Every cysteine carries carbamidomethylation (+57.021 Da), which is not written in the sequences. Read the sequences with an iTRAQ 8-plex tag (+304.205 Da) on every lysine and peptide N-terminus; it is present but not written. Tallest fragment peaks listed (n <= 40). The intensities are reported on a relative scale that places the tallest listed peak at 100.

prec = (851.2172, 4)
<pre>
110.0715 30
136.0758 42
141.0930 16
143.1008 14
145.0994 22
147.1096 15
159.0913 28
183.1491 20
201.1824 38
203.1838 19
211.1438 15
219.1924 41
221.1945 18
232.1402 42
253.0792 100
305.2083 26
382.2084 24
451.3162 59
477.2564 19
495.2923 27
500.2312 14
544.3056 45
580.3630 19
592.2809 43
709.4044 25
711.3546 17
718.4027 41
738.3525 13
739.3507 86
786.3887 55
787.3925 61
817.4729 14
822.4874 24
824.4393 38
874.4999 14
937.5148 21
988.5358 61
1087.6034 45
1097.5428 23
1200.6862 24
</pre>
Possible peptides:
1. ANLDVGNVIPIGNLPEGTIICN(deam)LEEK (0.90)
Modified residues: deamidation on N22
Formula: C135[13C]14H249N37[15N]2O48S
Mass error: +0.7 ppm
Explained intensity: 32%
Backbone bonds with an ion: 12 of 25
Matched peaks: b7 (988.5358), y1 (451.3162), b8 (1087.6034), b4 (718.4027), int PIGNL (495.2923), y3 (709.4044), y4 (822.4874), int PIGN (382.2084), b9 (1200.6862), y6 (1097.5428), y5 (937.5148), y2 (580.3630), b6 (874.4999), b5 (817.4729)

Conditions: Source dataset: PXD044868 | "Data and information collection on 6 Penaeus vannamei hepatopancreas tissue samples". The material is from Penaeus vannamei. The sample: material: hepatopancreas; treatment: white spot syndrome virus infection; time: 12 h post infection. Proteins were proteolysed with trypsin. MS instrument: Q Exactive HF.